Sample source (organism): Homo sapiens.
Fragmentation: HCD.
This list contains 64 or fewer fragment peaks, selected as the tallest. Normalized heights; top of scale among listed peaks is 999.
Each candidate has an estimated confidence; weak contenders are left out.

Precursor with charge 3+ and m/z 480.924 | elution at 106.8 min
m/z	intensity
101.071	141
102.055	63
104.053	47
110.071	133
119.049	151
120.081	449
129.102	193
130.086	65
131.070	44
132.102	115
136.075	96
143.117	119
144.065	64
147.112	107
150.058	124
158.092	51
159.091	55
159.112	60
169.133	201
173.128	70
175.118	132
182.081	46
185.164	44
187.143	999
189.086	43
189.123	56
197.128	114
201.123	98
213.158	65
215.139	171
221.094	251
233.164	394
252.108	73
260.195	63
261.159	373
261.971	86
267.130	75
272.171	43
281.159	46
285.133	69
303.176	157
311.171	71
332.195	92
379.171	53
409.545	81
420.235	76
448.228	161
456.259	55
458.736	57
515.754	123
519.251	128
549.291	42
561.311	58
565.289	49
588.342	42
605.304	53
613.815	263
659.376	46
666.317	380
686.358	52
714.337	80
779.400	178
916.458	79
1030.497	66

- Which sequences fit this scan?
  TLPVNHIFSEQR
Probability correct: 0.99
Not ruled out: -

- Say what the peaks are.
  187.143	a2
120.081	immonium F
233.164	internal IF-CO
666.317	y5
261.159	internal IF
613.815	y10^2
779.400	y6
215.139	b2
448.228	internal PVNH
303.176	y2
101.071	immonium Q
110.071	immonium H
175.118	y1
519.251	y4
515.754	y8^2
197.128	b2-H2O
409.545	y10^3
916.458	y7
252.108	internal NH
311.171	internal PVN
1030.497	y8
102.055	immonium E
561.311	internal PVNHI
458.736	y7^2
605.304	y10-NH3^2
158.092	y1-NH3
565.289	y9^2